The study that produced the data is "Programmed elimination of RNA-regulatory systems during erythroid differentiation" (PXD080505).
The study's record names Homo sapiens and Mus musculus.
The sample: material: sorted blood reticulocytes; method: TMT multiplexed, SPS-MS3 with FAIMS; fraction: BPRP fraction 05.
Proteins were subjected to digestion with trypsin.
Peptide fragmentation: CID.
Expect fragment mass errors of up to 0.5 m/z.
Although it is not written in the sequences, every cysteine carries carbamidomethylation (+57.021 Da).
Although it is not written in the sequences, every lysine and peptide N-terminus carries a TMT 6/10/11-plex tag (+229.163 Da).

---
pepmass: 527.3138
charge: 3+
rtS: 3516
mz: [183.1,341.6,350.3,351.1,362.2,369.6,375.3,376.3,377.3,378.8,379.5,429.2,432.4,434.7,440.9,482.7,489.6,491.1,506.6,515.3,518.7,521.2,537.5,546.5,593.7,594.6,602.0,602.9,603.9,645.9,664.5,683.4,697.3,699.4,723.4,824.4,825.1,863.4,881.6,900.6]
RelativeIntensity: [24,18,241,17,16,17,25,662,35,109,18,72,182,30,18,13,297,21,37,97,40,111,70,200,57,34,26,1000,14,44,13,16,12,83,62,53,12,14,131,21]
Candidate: MQYATGPLLK
ID confidence: very high, 99%
Alternative assignments: none close
Precursor mass error: -0.9 ppm | Share of listed intensity explained: 79% | Order not shown by the fragments: M1-A4, P7-L9
Assignments:
350.3: y4++
376.3: y1
377.3: y1 isotope
378.8: y5++
429.2: y6++
432.4: b6-H2O++
489.6: y2 or b7++
546.5: y8++ or b8++
602.9: b9++
699.4: y4
723.4: b4
824.4: b5
881.6: b6